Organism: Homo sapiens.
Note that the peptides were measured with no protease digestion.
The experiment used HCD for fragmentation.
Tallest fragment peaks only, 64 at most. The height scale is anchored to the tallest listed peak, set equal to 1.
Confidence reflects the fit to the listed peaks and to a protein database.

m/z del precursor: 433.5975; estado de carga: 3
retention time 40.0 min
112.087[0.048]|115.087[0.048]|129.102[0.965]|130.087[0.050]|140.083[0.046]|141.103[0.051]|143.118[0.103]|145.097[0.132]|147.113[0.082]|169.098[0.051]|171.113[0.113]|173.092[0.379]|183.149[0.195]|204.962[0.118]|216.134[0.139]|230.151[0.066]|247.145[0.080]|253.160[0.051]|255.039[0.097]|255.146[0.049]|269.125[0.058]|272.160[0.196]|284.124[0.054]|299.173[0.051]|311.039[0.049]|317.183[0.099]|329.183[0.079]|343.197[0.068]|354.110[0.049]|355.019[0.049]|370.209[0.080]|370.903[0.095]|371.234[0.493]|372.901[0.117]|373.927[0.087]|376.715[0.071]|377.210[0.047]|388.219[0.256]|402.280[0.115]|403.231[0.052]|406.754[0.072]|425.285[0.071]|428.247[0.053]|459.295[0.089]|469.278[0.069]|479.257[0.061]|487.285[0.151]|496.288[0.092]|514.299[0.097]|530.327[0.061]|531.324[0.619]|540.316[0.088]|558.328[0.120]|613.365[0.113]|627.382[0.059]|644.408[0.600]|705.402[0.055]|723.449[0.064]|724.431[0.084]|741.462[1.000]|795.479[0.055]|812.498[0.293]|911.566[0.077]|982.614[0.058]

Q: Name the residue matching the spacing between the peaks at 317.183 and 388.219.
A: Delta = 71.036; match: alanine (A) (residue mass 71.037).

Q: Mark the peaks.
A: 112.087 [imm. R-NH3] | 129.102 [y1-H2O] | 130.087 [y1-NH3] | 141.103 [internal-AP-CO] | 143.118 [internal-AV-CO] | 145.097 [internal-TA-CO] | 147.113 [y1] | 169.098 [internal-AP] | 171.113 [internal-AV] | 173.092 [internal-TA] | 216.134 [b2] | 230.151 [internal-KT] | 272.160 [internal-TAV] | 299.173 [b3-H2O] | 317.183 [b3] | 343.197 [internal-TAVA] | 370.209 [b4-H2O] | 371.234 [y6++] | 388.219 [b4] | 402.280 [y3] | 406.754 [y7++] | 459.295 [a5] | 469.278 [b5-H2O] | 487.285 [b5] | 496.288 [internal-PIER] | 514.299 [y4-NH3] | 530.327 [a6] | 531.324 [y4] | 540.316 [b6-H2O] | 558.328 [b6] | 627.382 [y5-NH3] | 644.408 [y5] | 723.449 [y6-H2O] | 724.431 [y6-NH3] | 741.462 [y6] | 795.479 [y7-NH3] | 812.498 [y7] | 911.566 [y8]

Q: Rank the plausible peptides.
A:
1. SKTAVAPIERVK [confident]

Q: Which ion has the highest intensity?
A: m/z 741.462 is due to y6, that is, the last 6 residues (PIERVK), charge 1+.

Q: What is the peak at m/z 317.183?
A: The ion at m/z 317.183 is b3, corresponding to the first 3 residues (SKT), charge 1+.

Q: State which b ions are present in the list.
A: b2, b3, b4, b5 and b6.